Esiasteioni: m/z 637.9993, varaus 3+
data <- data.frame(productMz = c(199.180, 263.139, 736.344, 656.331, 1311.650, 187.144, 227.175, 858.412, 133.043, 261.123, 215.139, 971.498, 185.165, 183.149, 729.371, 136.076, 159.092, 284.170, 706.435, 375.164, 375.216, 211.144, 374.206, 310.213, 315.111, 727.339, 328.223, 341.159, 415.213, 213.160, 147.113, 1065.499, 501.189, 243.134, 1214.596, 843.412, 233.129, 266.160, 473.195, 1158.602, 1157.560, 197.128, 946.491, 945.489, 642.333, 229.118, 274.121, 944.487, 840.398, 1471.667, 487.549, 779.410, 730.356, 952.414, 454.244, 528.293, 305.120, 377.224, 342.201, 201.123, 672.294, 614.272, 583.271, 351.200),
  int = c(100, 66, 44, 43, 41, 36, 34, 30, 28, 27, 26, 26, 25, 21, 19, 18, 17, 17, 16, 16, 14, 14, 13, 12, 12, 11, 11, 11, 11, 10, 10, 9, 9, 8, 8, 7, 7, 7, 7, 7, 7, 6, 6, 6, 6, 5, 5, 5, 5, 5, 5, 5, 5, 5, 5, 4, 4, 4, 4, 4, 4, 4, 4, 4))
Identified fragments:
mz,ion
133.04,imm. C(cam)
147.11,y1
159.09,imm. W
187.14,IT-CO internal
197.13,IT-H2O internal
199.18,a2
215.14,IT internal
227.18,b2
243.13,IE internal
266.16,y2-H2O
274.12,IC[+57.0215] internal
284.17,y2
310.21,b3-H2O
315.11,C[+57.0215]PG internal
328.22,b3
341.16,PGW internal
415.21,y3
454.24,PGWI internal
501.19,C[+57.0215]PGW internal
528.29,y4
642.33,y5
656.33,y11++
727.34,y12-H2O++
729.37,y6
736.34,y12++
840.40,y7-H2O
843.41,y14++
858.41,y7
971.50,y8
1157.56,y9
1214.60,y10
1311.65,y11
1471.67,y12
Likeliest peptide: LITIC[+57.0215]PGWIESNIMHK
Assignment confidence: 99%
Lower-ranked matches: none
Theoretical neutral mass: 1910.9747 Da | Matched intensity: 64% | Backbone bonds with an ion: 14 of 15 | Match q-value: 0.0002 | Protein: Uncharacterized protein (PSYICH_LOCUS13008, A0A9P0GJU6) | Precursor neutral mass: 1910.976 Da

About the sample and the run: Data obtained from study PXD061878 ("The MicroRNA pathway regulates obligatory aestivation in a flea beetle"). The sample originates from Psylliodes chrysocephalus. The digestion used trypsin. Note that the data were acquired on Q Exactive with HCD fragmentation.